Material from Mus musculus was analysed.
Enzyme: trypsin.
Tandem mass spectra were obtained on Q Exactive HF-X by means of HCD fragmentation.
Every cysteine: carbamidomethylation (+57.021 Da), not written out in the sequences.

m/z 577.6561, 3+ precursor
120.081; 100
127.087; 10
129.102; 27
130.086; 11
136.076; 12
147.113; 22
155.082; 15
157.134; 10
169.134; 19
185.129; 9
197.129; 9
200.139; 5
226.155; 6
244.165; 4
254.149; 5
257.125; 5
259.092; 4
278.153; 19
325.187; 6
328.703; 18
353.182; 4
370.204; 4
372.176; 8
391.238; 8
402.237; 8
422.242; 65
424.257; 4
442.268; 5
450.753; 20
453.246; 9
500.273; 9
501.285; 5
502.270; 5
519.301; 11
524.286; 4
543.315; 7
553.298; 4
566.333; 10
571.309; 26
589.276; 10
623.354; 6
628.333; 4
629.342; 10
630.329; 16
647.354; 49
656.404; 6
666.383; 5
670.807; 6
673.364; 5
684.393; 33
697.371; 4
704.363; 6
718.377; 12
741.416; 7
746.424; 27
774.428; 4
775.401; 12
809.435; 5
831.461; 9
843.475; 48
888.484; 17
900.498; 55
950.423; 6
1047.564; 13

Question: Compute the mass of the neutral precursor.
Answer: The neutral mass is 1729.946 Da, from (m/z − 1.00728) × 3.

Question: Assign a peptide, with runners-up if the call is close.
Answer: IAKEEIFGPVQQIMK (99%)

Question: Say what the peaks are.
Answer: {"120.081": "imm. F", "127.087": "int. GP-CO", "129.102": "y1-H2O", "130.086": "y1-NH3", "147.113": "y1", "155.082": "int. GP", "157.134": "a2", "169.134": "int. PV-CO", "185.129": "b2", "197.129": "int. PV", "200.139": "int. AK", "254.149": "int. GPV", "257.125": "int. QQ", "259.092": "int. EE", "278.153": "y2", "325.187": "int. PVQ", "372.176": "int. EEI", "391.238": "y3", "422.242": "y7(2+)", "424.257": "b4-H2O", "442.268": "b4", "450.753": "y8(2+)", "453.246": "int. PVQQ", "500.273": "int. KEEI", "501.285": "y4-H2O", "502.270": "y4-NH3", "519.301": "y4", "524.286": "y9(2+)", "543.315": "a5", "553.298": "b5-H2O", "566.333": "int. PVQQI", "571.309": "b5", "630.329": "y5-NH3", "647.354": "y5", "666.383": "b6-H2O", "684.393": "b6", "697.371": "int. PVQQIM", "746.424": "y6", "809.435": "y14(2+)", "831.461": "b7", "843.475": "y7", "888.484": "b8", "900.498": "y8", "1047.564": "y9"}